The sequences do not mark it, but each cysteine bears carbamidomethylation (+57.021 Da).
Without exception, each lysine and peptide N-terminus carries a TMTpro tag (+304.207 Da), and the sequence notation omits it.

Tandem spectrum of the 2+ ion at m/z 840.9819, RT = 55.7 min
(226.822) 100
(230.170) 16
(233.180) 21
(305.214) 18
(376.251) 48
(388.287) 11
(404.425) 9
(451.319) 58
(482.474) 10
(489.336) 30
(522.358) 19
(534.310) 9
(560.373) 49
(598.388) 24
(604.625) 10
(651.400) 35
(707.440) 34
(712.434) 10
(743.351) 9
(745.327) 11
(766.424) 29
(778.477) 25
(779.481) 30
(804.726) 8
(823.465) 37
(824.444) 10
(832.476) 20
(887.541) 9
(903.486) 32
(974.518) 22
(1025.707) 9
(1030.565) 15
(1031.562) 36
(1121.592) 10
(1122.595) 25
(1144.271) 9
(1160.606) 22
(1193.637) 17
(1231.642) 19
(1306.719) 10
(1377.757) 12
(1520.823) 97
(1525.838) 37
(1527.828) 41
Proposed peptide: ALAFAHDEAK
Assignment confidence: 0.99
Molecular formula: C64[13C]14H123N15[15N]4O21 | Calculated monoisotopic mass: 1679.9492 Da | Precursor mass error: +0.0 ppm | Explained intensity: 40% | Backbone bonds with an ion: 9 of 9 | From protein: Uncharacterized protein (Bd2030, Q6MLI0) | Order taken from the database: none
Fragment matches: y(1) = 451.319; y(2) = 522.358; y(3) = 651.400; y(4) = 766.424; y(5) = 903.486; y(6) = 974.518; y(7) = 1121.592; b(1) = 376.251; b(2) = 489.336; b(3) = 560.373; b(4) = 707.440; b(5) = 778.477; b(7) = 1030.565; parent-NH3^2 = 832.476; tag ion = 305.214

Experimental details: Species of origin: Bdellovibrio bacteriovorus HD100. Sample details: strain: HD100 and K-12 MG1655; material: cell pellet; genotype: wild type; medium: Ca/HEPES buffer. The protease here was trypsin. Acquisition instrument: Orbitrap Fusion Lumos.